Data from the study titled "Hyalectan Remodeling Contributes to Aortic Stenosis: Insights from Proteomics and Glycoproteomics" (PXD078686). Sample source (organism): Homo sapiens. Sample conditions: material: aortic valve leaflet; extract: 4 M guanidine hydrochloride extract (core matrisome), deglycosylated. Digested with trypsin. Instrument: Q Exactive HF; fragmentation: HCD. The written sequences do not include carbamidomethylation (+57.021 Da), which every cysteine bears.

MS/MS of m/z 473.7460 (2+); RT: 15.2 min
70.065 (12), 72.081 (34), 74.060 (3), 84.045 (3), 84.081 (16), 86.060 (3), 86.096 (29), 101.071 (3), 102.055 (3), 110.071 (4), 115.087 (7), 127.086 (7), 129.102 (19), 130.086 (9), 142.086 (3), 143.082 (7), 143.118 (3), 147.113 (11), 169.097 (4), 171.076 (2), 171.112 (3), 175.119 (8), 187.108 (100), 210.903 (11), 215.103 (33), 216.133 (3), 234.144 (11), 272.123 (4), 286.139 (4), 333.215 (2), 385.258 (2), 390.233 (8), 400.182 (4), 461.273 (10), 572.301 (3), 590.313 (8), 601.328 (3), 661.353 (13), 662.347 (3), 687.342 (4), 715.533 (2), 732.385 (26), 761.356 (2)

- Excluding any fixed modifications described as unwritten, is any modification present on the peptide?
  No, nothing to report.

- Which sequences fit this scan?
  1) DVAAEAGVSK (0.99)

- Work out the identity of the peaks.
  147.11 y1, 234.14 y2, 333.22 y3, 390.23 y4, 461.27 y5, 590.31 y6, 661.35 y7, 732.39 y8, 215.10 b2, 286.14 b3, 129.10 y1-H2O, 130.09 y1-NH3, 216.13 y2-H2O, 572.30 y6-H2O, 187.11 a2, 115.09 int AA-CO, 143.08 int AA, 143.12 int VA-CO, 171.11 int VA, 272.12 int AAE, 72.08 imm. V, 84.05 imm. E-H2O, 84.08 imm. K-NH3, 102.06 imm. E

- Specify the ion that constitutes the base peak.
  m/z 187.108 is labelled a2, which refers to the first 2 residues (DV), charge 1+, minus CO.

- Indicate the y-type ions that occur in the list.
  y1, y2, y3, y4, y5, y6, y7 and y8.

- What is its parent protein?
  Cartilage acidic protein 1 (CRTAC1, Q9NQ79), residues 227 to 236.